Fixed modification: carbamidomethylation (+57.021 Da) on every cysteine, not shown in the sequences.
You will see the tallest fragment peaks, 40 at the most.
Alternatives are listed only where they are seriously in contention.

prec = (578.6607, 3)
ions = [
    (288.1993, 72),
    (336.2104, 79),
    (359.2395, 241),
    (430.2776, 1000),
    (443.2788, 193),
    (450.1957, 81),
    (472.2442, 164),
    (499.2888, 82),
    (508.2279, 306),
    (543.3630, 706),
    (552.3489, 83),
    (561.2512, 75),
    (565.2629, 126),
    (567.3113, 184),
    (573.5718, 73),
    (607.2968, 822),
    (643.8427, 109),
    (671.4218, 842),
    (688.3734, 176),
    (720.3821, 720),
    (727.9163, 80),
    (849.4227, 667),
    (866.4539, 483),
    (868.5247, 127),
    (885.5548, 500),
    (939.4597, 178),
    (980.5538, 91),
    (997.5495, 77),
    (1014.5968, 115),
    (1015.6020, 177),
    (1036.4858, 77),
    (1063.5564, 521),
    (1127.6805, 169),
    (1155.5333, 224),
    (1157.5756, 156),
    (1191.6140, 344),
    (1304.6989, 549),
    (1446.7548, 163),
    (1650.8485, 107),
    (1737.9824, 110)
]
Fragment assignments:
359.2395 → y3 +ALR
430.2776 → y4 +A
543.3630 → y5 +L
671.4218 → y6 +Q
336.2104 → y6++
885.5548 → y7 +K(hib)
443.2788 → y7++
1014.5968 → y8 +E
1127.6805 → y9 +L
508.2279 → b4
607.2968 → b5 +V
720.3821 → b6 +L
849.4227 → b7 +E
1063.5564 → b8 +K(hib)
1191.6140 → b9 +Q
1304.6989 → b10 +L
688.3734 → b11++ +A
868.5247 → y7-NH3
499.2888 → y8-NH3++
643.8427 → b10-H2O++
472.2442 → EK(hib)Q internal
Sequence: HQNQVLEK(hib)QLAALR, probability 0.90
PTMs: hydroxyisobutyrylation on K8 | Calculated mass: 1732.9584 Da | Matched intensity: 76% | Bond coverage: 8 of 13 | Protein match: Cingulin (Cgn, A0A5F8MPT6) | Location: 646-659 | Protein's organism: Mus musculus | Neutral mass: 1732.960 Da

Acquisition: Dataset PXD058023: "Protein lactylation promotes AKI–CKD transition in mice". Taxonomy: Mus musculus. The sample: material: kidney. The peptides result from digestion with trypsin. Acquired on timsTOF Pro. Where isotope peaks gave a fragment's charge, it was converted to its singly charged m/z.